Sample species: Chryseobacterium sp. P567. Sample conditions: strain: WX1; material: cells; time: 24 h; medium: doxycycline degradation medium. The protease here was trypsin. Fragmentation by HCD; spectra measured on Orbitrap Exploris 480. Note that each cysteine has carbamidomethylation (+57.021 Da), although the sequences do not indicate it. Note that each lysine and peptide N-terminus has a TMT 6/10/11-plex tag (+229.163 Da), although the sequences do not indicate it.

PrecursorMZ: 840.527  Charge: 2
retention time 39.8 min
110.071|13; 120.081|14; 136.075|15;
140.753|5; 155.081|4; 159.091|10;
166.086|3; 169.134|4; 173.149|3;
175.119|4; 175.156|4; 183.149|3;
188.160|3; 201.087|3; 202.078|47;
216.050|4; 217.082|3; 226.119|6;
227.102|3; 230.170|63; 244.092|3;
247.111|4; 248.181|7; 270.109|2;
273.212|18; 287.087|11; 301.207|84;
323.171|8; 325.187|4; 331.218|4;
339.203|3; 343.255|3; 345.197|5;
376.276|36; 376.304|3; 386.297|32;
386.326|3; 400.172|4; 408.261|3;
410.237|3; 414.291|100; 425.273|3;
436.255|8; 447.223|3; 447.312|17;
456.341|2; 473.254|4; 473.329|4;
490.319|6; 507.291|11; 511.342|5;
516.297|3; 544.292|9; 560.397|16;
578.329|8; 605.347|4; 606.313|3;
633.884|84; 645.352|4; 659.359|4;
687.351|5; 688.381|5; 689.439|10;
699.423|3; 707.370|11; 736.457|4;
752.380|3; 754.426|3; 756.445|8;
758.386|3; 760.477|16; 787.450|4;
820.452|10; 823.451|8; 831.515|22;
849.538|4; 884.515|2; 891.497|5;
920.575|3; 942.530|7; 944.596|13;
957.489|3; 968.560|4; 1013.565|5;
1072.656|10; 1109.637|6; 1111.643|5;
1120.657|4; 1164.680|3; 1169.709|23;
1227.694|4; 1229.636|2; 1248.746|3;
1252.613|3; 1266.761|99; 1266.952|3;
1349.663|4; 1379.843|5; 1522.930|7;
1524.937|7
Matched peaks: 376.276 y1 | 447.312 y2 | 560.397 y3 | 689.439 y4 | 760.477 y5 | 831.515 y6 | 944.596 y7 | 1072.656 y8 | 1169.709 y9 | 1266.761 y10 | 633.884 y10++ | 1379.843 y11 | 301.207 b1 | 414.291 b2 | 511.342 b3 | 736.457 b5 | 849.538 b6 | 920.575 b7 | 1120.657 b9 | 1248.746 y10-H2O | 273.212 a1 | 386.297 a2 | 201.087 int. AE | 226.119 int. PQ | 323.171 int. PPQ | 339.203 int. PQI | 410.237 int. PQIA | 436.255 int. IPPQ | 507.291 int. PPQIA | 578.329 int. PPQIAA | 230.170 cleaved tag
Best candidate: AIPPQIAAELAK
Certainty: 99%
Modified residues: only the fixed ones
Molecular formula: C72[13C]8H136N16[15N]2O20
Intensity explained: 65%
Backbone bonds with an ion: 11 of 11
Protein: VWA domain-containing protein (EG352_09245, A0A1Z3W3G8)
Termini: one end was not made by the enzyme
Order not fixed by the main ion series: none